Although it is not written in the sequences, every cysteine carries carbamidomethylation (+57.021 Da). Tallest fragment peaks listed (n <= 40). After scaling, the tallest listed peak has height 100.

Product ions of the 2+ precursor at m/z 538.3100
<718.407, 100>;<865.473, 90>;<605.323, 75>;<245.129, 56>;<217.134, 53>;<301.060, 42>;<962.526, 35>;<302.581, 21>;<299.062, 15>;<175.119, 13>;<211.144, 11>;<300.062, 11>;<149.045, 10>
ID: LPFLWIMR, confident
Molecular formula: C54H82N12O9S | Calculated monoisotopic mass: 1074.6048 Da | Error: +0.6 ppm | Explained intensity: 81% | Bond coverage: 5 of 7 | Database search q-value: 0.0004
Fragment ions:
<718.407, 100> = y5+;<865.473, 90> = y6+;<605.323, 75> = y4+;<245.129, 56> = internal PF;<217.134, 53> = internal PF-CO;<301.060, 42> = n/a;<962.526, 35> = y7+;<302.581, 21> = n/a;<299.062, 15> = n/a;<175.119, 13> = y1+;<211.144, 11> = b2+;<300.062, 11> = n/a;<149.045, 10> = n/a

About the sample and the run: Species sampled: Cajanus cajan. Conditions of this sample: material: leaf. The proteins had been digested by trypsin. The peptides were measured on Q Exactive HF.